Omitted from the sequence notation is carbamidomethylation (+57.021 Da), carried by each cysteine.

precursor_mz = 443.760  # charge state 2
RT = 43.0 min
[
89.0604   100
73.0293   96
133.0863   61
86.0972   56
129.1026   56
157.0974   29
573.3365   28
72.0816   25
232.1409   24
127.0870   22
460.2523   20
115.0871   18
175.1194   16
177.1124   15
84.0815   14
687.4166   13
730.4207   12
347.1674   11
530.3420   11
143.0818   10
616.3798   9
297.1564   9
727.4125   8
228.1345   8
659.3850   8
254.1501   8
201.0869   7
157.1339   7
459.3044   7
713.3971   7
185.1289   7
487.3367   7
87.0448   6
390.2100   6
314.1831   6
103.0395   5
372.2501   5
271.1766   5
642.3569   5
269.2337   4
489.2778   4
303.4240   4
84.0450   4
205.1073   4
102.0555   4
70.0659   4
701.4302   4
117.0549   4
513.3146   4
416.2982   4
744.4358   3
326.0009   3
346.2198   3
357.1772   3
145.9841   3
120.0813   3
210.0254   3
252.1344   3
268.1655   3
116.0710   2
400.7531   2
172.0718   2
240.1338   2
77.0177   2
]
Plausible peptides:
  (+43.01)-LAEGGRLK, tentative
Peak assignments:
416.2982 → y3
530.3420 → y5
659.3850 → y6
730.4207 → y7
157.0974 → b1
228.1345 → b2
357.1772 → b3
513.3146 → y5-NH3
642.3569 → y6-NH3
713.3971 → y7-NH3
129.1026 → a1
84.0450 → immonium E-H2O
84.0815 → immonium K-NH3
86.0972 → immonium L/I
102.0555 → immonium E

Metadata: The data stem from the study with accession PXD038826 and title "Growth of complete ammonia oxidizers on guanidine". The biological source of the sample is Candidatus Nitrospira inopinata. Proteomics of the comammox bacterium Nitrospira inopinata grown on guanidine or ammonium as sole substrate. The design compares protein expression between the two substrate treatments, with replicate cultures. Digestion was done with trypsin. The spectra come from Q Exactive HF, and fragmentation was by HCD.